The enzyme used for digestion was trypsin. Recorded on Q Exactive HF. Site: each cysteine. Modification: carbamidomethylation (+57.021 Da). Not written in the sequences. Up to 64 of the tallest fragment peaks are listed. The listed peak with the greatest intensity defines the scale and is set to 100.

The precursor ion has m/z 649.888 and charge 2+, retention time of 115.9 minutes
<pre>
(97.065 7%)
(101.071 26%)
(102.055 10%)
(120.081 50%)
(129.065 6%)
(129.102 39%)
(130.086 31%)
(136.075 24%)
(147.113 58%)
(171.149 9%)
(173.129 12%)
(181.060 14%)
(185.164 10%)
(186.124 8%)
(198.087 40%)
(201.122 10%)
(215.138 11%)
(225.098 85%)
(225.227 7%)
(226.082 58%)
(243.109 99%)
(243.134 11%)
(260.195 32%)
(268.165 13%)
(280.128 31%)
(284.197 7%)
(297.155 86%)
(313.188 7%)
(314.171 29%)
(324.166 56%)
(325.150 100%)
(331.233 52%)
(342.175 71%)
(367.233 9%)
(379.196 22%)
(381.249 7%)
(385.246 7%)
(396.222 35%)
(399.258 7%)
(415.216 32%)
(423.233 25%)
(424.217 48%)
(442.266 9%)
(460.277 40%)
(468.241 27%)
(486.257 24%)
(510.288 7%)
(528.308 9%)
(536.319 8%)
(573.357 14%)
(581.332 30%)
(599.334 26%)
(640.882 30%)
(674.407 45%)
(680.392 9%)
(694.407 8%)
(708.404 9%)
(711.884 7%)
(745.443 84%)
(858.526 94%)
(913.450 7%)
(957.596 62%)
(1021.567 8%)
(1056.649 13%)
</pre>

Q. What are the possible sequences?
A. QNVVLATIEALK
Certainty: very strong, 99%

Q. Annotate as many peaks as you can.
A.
  147.113 y1
  260.195 y2
  331.233 y3
  460.277 y4
  573.357 y5
  674.407 y6
  745.443 y7
  858.526 y8
  957.596 y9
  243.109 b2
  342.175 b3
  129.102 y1-H2O
  130.086 y1-NH3
  442.266 y4-H2O
  225.098 b2-H2O
  226.082 b2-NH3
  324.166 b3-H2O
  325.150 b3-NH3
  423.233 b4-H2O
  424.217 b4-NH3
  536.319 b5-H2O
  708.404 b7-H2O
  1021.567 b10-H2O
  101.071 a1
  640.882 precursor-H2O(2+)
  215.138 internal-TI
  243.134 internal-IE
  284.197 internal-VLA
  313.188 internal-NVV
  314.171 internal-IEA
  385.246 internal-VLAT
  399.258 internal-LATI
  415.216 internal-ATIE
  102.055 imm. E

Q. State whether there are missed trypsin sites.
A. No missed sites.

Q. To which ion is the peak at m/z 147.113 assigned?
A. The ion y1 accounts for m/z 147.113: the last residue (K), charge 1+.

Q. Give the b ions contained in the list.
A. b2 and b3.

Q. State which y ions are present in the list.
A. y1, y2, y3, y4, y5, y6, y7, y8 and y9.